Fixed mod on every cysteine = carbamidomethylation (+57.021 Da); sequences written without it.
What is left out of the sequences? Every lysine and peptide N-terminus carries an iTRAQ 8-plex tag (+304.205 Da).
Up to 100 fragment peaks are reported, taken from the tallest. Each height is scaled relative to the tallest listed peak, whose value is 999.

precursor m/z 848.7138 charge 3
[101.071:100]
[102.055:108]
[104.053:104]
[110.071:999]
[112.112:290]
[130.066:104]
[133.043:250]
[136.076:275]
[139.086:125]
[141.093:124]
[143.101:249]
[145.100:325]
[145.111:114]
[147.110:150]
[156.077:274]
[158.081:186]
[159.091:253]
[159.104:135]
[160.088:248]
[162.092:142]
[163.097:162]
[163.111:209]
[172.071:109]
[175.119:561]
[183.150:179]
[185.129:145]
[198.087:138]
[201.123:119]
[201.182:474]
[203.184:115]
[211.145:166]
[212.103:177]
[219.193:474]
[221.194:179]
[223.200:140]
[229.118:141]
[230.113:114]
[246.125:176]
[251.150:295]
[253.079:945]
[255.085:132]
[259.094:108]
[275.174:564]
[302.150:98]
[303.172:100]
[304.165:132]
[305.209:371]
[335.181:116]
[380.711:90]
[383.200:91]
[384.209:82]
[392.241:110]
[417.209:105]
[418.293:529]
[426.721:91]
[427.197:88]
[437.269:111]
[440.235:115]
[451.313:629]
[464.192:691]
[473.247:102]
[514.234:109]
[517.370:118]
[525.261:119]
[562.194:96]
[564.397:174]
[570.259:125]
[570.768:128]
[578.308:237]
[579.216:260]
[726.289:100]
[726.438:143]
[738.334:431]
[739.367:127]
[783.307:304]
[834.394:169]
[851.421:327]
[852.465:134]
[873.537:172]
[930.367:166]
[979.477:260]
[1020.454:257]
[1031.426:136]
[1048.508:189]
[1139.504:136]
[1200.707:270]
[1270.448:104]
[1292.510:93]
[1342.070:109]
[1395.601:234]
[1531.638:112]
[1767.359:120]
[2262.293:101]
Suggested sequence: SGECIQCLFNTFGFN(+0.98)CER (prob. 99%)
PTMs: deamidation on N15; Monoisotopic mass: 2543.1186 Da; Precursor mass error: +0.4 ppm; Explained intensity: 22%; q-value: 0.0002; Species: Penaeus vannamei
Fragment ions: 101.071 imm. Q; 102.055 imm. E; 133.043 imm. C(cam); 175.119 y1; 304.165 y2; 392.241 b1; 464.192 y3; 562.194 y4-NH3; 578.308 b3; 579.216 y4; 726.289 y5; 738.334 b4; 783.307 y6; 851.421 b5; 930.367 y7; 979.477 b6; 1031.426 y8; 1139.504 b7

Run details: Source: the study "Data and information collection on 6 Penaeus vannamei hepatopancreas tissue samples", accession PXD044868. Sample species: Penaeus vannamei. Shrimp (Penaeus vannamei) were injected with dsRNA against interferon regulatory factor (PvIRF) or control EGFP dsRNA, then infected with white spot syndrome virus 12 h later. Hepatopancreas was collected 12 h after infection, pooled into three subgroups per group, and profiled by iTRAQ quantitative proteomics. The sample: material: hepatopancreas; treatment: white spot syndrome virus infection; time: 12 h post infection. Digested with trypsin. The instrument was Q Exactive HF.